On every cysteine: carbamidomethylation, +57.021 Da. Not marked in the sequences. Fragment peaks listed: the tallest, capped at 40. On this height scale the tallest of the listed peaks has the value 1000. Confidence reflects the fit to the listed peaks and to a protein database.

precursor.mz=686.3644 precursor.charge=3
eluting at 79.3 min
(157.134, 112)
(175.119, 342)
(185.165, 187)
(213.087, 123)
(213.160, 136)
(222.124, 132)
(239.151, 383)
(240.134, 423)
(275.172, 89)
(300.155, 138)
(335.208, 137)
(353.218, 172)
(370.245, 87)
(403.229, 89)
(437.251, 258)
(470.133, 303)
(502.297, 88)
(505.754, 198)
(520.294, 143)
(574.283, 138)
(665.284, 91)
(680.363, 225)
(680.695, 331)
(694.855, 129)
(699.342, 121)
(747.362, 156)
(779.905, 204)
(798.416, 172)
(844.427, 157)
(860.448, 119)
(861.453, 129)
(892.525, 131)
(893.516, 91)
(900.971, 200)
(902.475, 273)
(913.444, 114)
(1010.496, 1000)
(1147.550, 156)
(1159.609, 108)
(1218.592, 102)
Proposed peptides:
1. QKLEGLVAAHPDVFDYVR (confidence 0.99)
Modified residues: none | Chemical formula: C94H145N25O27 | Monoisotopic mass: 2056.0742 Da | Cleavages seen: 12 of 17 | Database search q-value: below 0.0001 | Source protein: Acetylornithine aminotransferase (argD, A1B3N9) | Protein positions: 308-325 | Species: Paracoccus denitrificans | Order taken from the database: Q1-K2, G5-L6, V7-A8, F14-D15, Y16-V17
Ions assigned:
ion	m/z
y8	1010.496
b2-NH3	240.134
b2-H2O	239.151
y1	175.119
precursor-NH3^3+	680.695
y3	437.251
precursor-H2O^3+	680.363
y14^2+	779.905
y16^2+	900.971
y8^2+	505.754
internal-LV-CO	185.165
b3-NH3	353.218
y6	798.416
y15^2+	844.427
y9	1147.550
internal-LEG	300.155
y9^2+	574.283
internal-LV	213.160
b9-H2O	892.525
y12^2+	694.855
internal-PD	213.087
y5	699.342
y7	913.444
y10	1218.592
b9-NH3	893.516
b3	370.245

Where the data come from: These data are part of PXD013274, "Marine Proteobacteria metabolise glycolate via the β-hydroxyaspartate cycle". Source species: Paracoccus denitrificans PD1222. Recorded for this sample: strain: PD1222; material: cells; time: mid-exponential phase; extract: SDS lysate, tryptic peptides (SP3). Protein digestion was performed with trypsin. Acquisition was done on Q Exactive.